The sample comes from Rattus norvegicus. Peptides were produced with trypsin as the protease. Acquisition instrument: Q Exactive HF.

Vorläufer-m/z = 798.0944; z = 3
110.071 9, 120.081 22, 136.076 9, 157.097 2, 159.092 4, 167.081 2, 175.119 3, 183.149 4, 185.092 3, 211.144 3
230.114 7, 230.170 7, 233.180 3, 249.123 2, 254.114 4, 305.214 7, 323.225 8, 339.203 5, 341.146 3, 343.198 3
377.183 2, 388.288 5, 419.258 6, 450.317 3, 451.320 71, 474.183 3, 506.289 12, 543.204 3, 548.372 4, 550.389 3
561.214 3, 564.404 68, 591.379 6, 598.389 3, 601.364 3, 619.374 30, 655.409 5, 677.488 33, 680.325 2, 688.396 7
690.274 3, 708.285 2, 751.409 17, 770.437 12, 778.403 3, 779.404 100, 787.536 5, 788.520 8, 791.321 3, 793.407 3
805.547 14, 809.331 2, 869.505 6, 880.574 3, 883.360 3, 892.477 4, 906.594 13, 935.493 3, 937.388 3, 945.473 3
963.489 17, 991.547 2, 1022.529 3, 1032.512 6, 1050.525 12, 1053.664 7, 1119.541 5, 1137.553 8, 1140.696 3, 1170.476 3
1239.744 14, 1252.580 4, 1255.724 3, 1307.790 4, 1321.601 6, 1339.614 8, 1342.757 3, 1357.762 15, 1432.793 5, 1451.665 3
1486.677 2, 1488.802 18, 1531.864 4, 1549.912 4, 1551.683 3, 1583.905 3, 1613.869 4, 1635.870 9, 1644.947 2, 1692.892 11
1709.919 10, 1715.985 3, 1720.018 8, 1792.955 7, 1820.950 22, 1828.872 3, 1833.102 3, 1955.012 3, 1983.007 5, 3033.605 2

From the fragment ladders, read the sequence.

Precursor record: m/z 798.0944 | charge 3+ | neutral mass 2391.261 Da.

Starting from water plus a proton (19.018), the y series reads from the C-terminus:
y1 451.320: +432.302 = K(+304.21)
y2 564.404: +113.084 = L/I
y3 677.488: +113.084 = L/I
y4 805.547: +128.059 = Q
y5 906.594: +101.047 = T
y6 1053.664: +147.070 = F
y7 1140.696: +87.032 = S
y8 1255.724: +115.028 = perhaps D
y9 1342.757: +87.033 = S
y 1613.869: +271.112 = a gap consistent with D + R
The gap from the last y ion to the whole peptide (MH+) is 778.40, which corresponds to an unassigned stretch

b-ion series, N-terminus onward, starting at 1.007 (a proton):
b1 419.258: +418.251 = N with the terminal +304.21
b2 506.289: +87.031 = S
b3 619.374: +113.085 = L/I
b4 779.404: +160.030 = C(+57.02)
b6 963.489: +184.085 = a gap consistent with P + S
b7 1050.525: +87.036 = S
b8 1137.553: +87.028 = S
b9 1252.580: +115.027 = perhaps D
b10 1339.614: +87.034 = S
b11 1486.677: +147.063 = F
b 1828.872: +342.195 = a gap consistent with R + W
Remaining mass between the last b ion and MH+ - H2O: 545.39 = a gap consistent with K(+304.21) + L/I

What the steps support is [+304.2071]-NSLC[+57.0215][gap 184.085]SS[gap 115.027]SFTQLLK[+304.2071]; they leave the rest open. I and L are not distinguished.

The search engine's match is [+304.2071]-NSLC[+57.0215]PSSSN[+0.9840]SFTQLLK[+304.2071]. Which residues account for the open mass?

- PS: calculated 184.085, observed 184.085
- N[+0.9840]: calculated 115.027, observed 115.027
The peptide's calculated mass is 2391.260 Da.

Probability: 0.99
Fragment assignments:
immonium F	120.081
PS-CO internal	157.097
PS-H2O internal	167.081
PS internal	185.092
TQ internal	230.114
FT internal	249.123
tag ion	305.214
TQL internal	343.198
FTQ internal	377.183
b1	419.258
y1	451.320
PSSSN[+0.9840] internal	474.183
b2	506.289
PSSSN[+0.9840]S internal	561.214
y2	564.404
a3	591.379
b3-H2O	601.364
b3	619.374
y3	677.488
a4	751.409
b4	779.404
y4-H2O	787.536
y4-NH3	788.520
y4	805.547
y5	906.594
a6	935.493
b6-H2O	945.473
b6	963.489
a7	1022.529
b7-H2O	1032.512
b7	1050.525
y6	1053.664
b8-H2O	1119.541
b8	1137.553
y7	1140.696
b9	1252.580
y8	1255.724
b10-H2O	1321.601
b10	1339.614
y9	1342.757
b11	1486.677
y12	1613.869
b14	1828.872